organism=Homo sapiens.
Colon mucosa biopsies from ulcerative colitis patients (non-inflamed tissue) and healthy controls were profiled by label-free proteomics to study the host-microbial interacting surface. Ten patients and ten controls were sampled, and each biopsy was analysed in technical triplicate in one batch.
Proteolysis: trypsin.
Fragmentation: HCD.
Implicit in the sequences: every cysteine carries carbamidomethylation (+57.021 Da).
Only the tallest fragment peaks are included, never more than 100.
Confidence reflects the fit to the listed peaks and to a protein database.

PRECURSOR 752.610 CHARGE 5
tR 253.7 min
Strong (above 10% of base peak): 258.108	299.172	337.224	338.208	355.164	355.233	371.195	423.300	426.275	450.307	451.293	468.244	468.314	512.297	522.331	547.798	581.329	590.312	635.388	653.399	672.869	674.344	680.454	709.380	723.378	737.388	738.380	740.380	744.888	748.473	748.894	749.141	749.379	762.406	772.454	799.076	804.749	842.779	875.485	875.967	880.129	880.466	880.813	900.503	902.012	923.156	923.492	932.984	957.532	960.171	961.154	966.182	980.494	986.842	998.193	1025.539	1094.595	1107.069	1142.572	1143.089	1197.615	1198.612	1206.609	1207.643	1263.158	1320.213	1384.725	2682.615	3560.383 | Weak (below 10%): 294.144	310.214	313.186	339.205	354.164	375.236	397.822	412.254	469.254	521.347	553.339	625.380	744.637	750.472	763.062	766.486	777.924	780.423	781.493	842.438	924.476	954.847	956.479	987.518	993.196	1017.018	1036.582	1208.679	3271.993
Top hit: QLLLANLPQELLQAYGKDYIEHLHGQFLHSLR with an M+1 precursor
Assignment confidence: 0.85
Close rivals: QLLLANLPQ(+0.98)ELLQAYGKDYIEHLHGQFLHSLR (prob. 0.05)
A deamidated peptide is hard to tell from a heavier isotope of the unmodified one.
Monoisotopic mass: 3757.0104 Da
Share of listed intensity explained: 61%
Protein: 11-beta-hydroxysteroid dehydrogenase type 2 (HSD11B2, P80365)
Taxon: Homo sapiens
Measured neutral mass: 3758.014 Da (M+1 peak)
Ions assigned (top candidate):
375.236  y3
512.297  y4
625.380  y5
772.454  y6
900.503  y7
957.532  y8
1094.595  y9
547.798  y9++
672.869  y11++
737.388  y12++
932.984  y15++
1025.539  y17++
1107.069  y18++
738.380  y18+++
1142.572  y19++
1206.609  y20++
804.749  y20+++
1263.158  y21++
842.438  y21+++
880.129  y22+++
923.156  y23+++
998.193  y25+++
355.233  b3
468.314  b4
653.399  b6
766.486  b7
1207.643  b21++
924.476  y15-NH3++
1017.018  y17-NH3++
1197.615  y20-H2O++
337.224  b3-H2O
338.208  b3-NH3
450.307  b4-H2O
451.293  b4-NH3
521.347  b5-H2O
522.331  b5-NH3
635.388  b6-H2O
748.473  b7-H2O
258.108  int QE
299.172  int LAN
313.186  int LQA
339.205  int LPQ
355.164  int PQE
371.195  int QEL
412.254  int LLAN
426.275  int LLQA
468.244  int LPQE
581.329  int PQELL
842.779  y21+++ 13C
880.466  y22+++ 13C
923.492  y23+++ 13C